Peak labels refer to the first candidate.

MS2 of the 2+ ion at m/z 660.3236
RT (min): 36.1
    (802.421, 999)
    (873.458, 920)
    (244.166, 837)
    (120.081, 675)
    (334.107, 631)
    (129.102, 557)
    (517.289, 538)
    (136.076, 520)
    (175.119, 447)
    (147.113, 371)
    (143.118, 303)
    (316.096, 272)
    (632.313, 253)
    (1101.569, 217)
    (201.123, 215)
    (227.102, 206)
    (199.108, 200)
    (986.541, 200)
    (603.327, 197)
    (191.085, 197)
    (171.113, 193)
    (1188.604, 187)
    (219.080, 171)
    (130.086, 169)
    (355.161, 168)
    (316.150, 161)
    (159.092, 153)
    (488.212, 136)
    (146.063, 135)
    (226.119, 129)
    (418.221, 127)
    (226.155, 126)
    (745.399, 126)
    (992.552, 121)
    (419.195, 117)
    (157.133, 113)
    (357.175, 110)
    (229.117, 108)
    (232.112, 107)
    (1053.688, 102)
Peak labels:
- int(GL-28), 143.118
- imm W, 159.092
- int(GL), 171.113
- y1, 175.119
- a2, 191.085
- int(DL-28), 201.123
- b2, 219.080
- int(DL), 229.117
- b3-18, 316.096
- int(SDL), 316.150
- b3, 334.107
- int(DLAG), 357.175
- y3, 418.221
- y4, 517.289
- y5, 632.313
- y6, 745.399
- y7, 802.421
- y8, 873.458
- y9, 986.541
- y10, 1101.569
- y11, 1188.604
Candidate: MSDLAGLDVGWR (confidence 0.99)
Modifications: none
Chemical formula: C57H90N16O18S
Matched intensity: 57%
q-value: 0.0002
Protein match: Peroxisomal bifunctional enzyme (EHHADH, A0A8V1A248)
Position in protein: 522-533
Protein's organism: Gallus gallus
Stretches of unproven order: G10-W11

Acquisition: Species of origin: Gallus gallus. Sample details: material: enrichment culture cell pellet from caecal digesta; treatment: 13C-labelled myo-inositol, 1 mM; dose: 1 mM; time: 8 hour incubation; medium: anaerobic minimal medium, 39 °C. Protease: trypsin. For these measurements the instrument was Q Exactive HF and fragmentation was done by HCD.